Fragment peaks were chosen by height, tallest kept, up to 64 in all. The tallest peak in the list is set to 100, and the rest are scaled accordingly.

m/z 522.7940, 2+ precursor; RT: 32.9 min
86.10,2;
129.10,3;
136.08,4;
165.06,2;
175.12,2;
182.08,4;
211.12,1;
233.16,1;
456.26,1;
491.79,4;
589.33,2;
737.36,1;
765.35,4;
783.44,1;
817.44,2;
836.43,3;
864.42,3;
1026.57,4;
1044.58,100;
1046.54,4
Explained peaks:
175.12	y1 +R
589.33	y5
817.44	y7 +ID
456.26	b4
783.44	b7 +EVV
211.12	b2-NH3
1044.58	p
86.10	L/I immonium
Best hit: ARIDEVVSR (very likely, 90%)
Mods: none
Formula: C43H77N15O15
Monoisotopic mass: 1043.5724 Da
Mass error: +1.0 ppm
Explained intensity: 75%
Taxon: Homo sapiens
Observed mass: 1043.573 Da
Residues the ladder does not order: A1-R2, I3-D4, E5-V7

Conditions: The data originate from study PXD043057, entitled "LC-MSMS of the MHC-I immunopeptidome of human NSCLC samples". The sample was sourced from Homo sapiens. Conditions of this sample: material: lung tumor tissue; clinical group: non-small cell lung carcinoma; extract: MHC class I immunoprecipitation (W6/32), eluted peptides. The peptides went into the measurement without being digested by a protease. The mass spectrometer used for acquisition was orbitrap.